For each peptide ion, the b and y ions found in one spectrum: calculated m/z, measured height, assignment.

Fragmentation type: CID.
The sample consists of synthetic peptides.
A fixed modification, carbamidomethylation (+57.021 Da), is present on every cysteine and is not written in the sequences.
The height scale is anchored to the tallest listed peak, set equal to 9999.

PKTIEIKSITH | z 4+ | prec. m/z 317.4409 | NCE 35
m/z:129.066, ab:3401, ion:y2++
m/z:156.077, ab:1400, ion:y1
m/z:185.608, ab:100, ion:y3++
m/z:220.647, ab:9999, ion:b4++
m/z:226.155, ab:600, ion:b2
m/z:229.124, ab:1300, ion:y4++
m/z:257.124, ab:2400, ion:y2
m/z:270.841, ab:2199, ion:b7+++
m/z:276.492, ab:500, ion:y7+++
m/z:285.168, ab:500, ion:b5++
m/z:293.171, ab:400, ion:y5++
m/z:299.852, ab:1100, ion:b8+++
m/z:327.203, ab:700, ion:b3
m/z:341.710, ab:700, ion:b6++
m/z:347.869, ab:200, ion:y9+++
m/z:349.713, ab:1800, ion:y6++
m/z:370.208, ab:900, ion:y3
m/z:371.229, ab:800, ion:b10+++
m/z:390.568, ab:1400, ion:y10+++
m/z:405.758, ab:8300, ion:b7++
m/z:414.235, ab:900, ion:y7++
m/z:440.287, ab:500, ion:b4
m/z:449.274, ab:200, ion:b8++
m/z:457.241, ab:1700, ion:y4
m/z:470.777, ab:500, ion:y8++
m/z:505.816, ab:200, ion:b9++
m/z:521.301, ab:100, ion:y9++
m/z:569.329, ab:600, ion:b5
m/z:585.336, ab:300, ion:y5
m/z:682.413, ab:600, ion:b6

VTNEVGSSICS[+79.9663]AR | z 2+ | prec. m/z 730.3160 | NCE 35
m/z:246.156, ab:500, ion:y2
m/z:315.166, ab:1100, ion:b3
m/z:413.154, ab:900, ion:y3
m/z:444.209, ab:2500, ion:b4
m/z:459.181, ab:100, ion:y8++
m/z:508.715, ab:700, ion:y9++
m/z:543.277, ab:3100, ion:b5
m/z:573.185, ab:1500, ion:y4
m/z:600.299, ab:800, ion:b6
m/z:630.258, ab:3200, ion:y11++
m/z:680.782, ab:7499, ion:y12++
m/z:686.269, ab:3798, ion:y5
m/z:687.331, ab:1300, ion:b7
m/z:773.301, ab:1999, ion:y6
m/z:774.363, ab:900, ion:b8
m/z:860.333, ab:2300, ion:y7
m/z:887.447, ab:800, ion:b9
m/z:917.355, ab:9999, ion:y8
m/z:1016.423, ab:2900, ion:y9
m/z:1047.478, ab:400, ion:b10
m/z:1145.466, ab:400, ion:y10
m/z:1259.509, ab:400, ion:y11
m/z:1285.513, ab:100, ion:b12

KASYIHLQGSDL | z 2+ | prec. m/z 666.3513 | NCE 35
m/z:200.139, ab:200, ion:b2
m/z:247.129, ab:600, ion:y2
m/z:287.171, ab:100, ion:b3
m/z:350.692, ab:100, ion:b6++
m/z:391.182, ab:500, ion:y4
m/z:407.235, ab:100, ion:b7++
m/z:450.235, ab:400, ion:b4
m/z:471.264, ab:1000, ion:b8++
m/z:499.775, ab:900, ion:b9++
m/z:519.241, ab:1600, ion:y5
m/z:543.291, ab:1999, ion:b10++
m/z:563.319, ab:2300, ion:b5
m/z:566.785, ab:100, ion:y10++
m/z:600.804, ab:9999, ion:b11++
m/z:602.304, ab:400, ion:y11++
m/z:632.325, ab:1600, ion:y6
m/z:700.378, ab:2300, ion:b6
m/z:769.384, ab:3601, ion:y7
m/z:813.462, ab:3401, ion:b7
m/z:882.468, ab:900, ion:y8
m/z:941.520, ab:2700, ion:b8
m/z:998.542, ab:300, ion:b9
m/z:1045.531, ab:400, ion:y9
m/z:1085.574, ab:1000, ion:b10
m/z:1132.563, ab:1100, ion:y10
m/z:1203.600, ab:1400, ion:y11

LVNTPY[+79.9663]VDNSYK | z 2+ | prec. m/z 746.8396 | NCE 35
m/z:213.160, ab:100, ion:b2
m/z:310.176, ab:100, ion:y2
m/z:327.203, ab:900, ion:b3
m/z:397.208, ab:100, ion:y3
m/z:428.250, ab:1500, ion:b4
m/z:511.251, ab:500, ion:y4
m/z:533.218, ab:3401, ion:y8++
m/z:583.742, ab:300, ion:y9++
m/z:626.278, ab:600, ion:y5
m/z:640.763, ab:3701, ion:y10++
m/z:690.298, ab:400, ion:y11++
m/z:725.346, ab:800, ion:y6
m/z:867.401, ab:100, ion:b7
m/z:968.376, ab:300, ion:y7
m/z:982.428, ab:200, ion:b8
m/z:1065.429, ab:9999, ion:y8
m/z:1166.477, ab:2500, ion:y9
m/z:1280.520, ab:900, ion:y10
m/z:1346.566, ab:200, ion:b11